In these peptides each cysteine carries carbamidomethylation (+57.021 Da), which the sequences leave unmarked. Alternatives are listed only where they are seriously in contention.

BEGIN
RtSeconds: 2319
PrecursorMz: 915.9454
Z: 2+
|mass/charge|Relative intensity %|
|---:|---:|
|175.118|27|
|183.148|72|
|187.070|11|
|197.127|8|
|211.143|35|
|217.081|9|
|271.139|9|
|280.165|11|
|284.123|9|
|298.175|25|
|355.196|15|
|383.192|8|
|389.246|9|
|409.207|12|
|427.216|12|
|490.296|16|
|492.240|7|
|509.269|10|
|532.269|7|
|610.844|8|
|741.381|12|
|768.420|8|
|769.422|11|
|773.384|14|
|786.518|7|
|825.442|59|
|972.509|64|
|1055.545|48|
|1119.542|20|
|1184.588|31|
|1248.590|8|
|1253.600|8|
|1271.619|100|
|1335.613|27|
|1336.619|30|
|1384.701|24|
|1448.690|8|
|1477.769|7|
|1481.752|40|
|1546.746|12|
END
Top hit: ADVPLSEM(diox)FGYVTTLR [90%]
Precursor mass error: -5.8 ppm; Explained intensity: 23%; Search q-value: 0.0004; Species: Flavobacterium johnsoniae; Observed mass: 1829.876 Da; Order not shown by the fragments: A1-D2, M8-V12, T14-L15
What each peak is:
175.118 → y1
187.070 → b2
355.196 → a4
383.192 → b4
389.246 → y3
490.296 → y4
773.384 → y13 2+
1119.542 → y9
1248.590 → y10
1335.613 → y11
1336.619 → y11 isotope
1448.690 → y12

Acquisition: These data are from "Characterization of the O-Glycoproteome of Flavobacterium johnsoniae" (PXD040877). Sample organism: Flavobacterium johnsoniae UW101. Sample details: strain: UW101; material: soluble fraction; extract: SDS-PAGE gel bands, trypsin digest. Protease: trypsin. Source instrument: Orbitrap Fusion Lumos.